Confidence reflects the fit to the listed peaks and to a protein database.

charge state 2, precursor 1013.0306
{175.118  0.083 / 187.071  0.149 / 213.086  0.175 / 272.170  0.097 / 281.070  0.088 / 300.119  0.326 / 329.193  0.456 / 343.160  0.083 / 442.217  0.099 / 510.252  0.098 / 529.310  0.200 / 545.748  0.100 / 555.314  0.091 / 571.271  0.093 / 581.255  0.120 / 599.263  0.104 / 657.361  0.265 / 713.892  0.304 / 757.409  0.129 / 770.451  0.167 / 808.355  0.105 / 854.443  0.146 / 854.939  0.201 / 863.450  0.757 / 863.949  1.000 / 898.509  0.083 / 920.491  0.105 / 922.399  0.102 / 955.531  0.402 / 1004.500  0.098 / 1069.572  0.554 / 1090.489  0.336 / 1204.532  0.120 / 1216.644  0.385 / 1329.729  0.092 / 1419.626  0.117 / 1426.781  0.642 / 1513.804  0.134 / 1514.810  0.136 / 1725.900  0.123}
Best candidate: EGLPDSPLFNGQIQSIGPR
How sure: probable, 90%
Mods: none
Monoisotopic mass: 2024.0327 Da
Precursor mass error: +6.9 ppm
Peak labels:
{175.118  0.083 y1 / 187.071  0.149 b2 / 213.086  0.175 internal-PD / 272.170  0.097 y2 / 281.070  0.088 none / 300.119  0.326 internal-PDS / 329.193  0.456 y3 / 343.160  0.083 none / 442.217  0.099 none / 510.252  0.098 internal-PDSPL / 529.310  0.200 y5 / 545.748  0.100 none / 555.314  0.091 none / 571.271  0.093 a6 / 581.255  0.120 b6-H2O / 599.263  0.104 b6 / 657.361  0.265 y6 / 713.892  0.304 y13++ / 757.409  0.129 y14++ / 770.451  0.167 y7 / 808.355  0.105 none / 854.443  0.146 y16-H2O++ / 854.939  0.201 y16-NH3++ / 863.450  0.757 y16++ / 863.949  1.000 y16++ 13C / 898.509  0.083 y8 / 920.491  0.105 none / 922.399  0.102 none / 955.531  0.402 y9 / 1004.500  0.098 parent-NH3++ / 1069.572  0.554 y10 / 1090.489  0.336 none / 1204.532  0.120 none / 1216.644  0.385 y11 / 1329.729  0.092 y12 / 1419.626  0.117 none / 1426.781  0.642 y13 / 1513.804  0.134 y14 / 1514.810  0.136 y14 13C / 1725.900  0.123 y16}
Further peaks fit a co-eluting peptide: VADGVISTSEM(+15.99)IGQTLGSANPANGDDAFQR, 3+, precursor 1013.14. Ions: b4 343.160, b6 555.314, y7 808.355, y8 922.399, y10 1090.489, y11 1204.532, y14 1419.626

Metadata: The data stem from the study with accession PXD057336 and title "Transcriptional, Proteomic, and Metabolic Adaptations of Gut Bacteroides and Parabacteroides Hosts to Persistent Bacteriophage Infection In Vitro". The digestion used trypsin. Spectra were acquired by HCD fragmentation; the instrument was Orbitrap Exploris 480.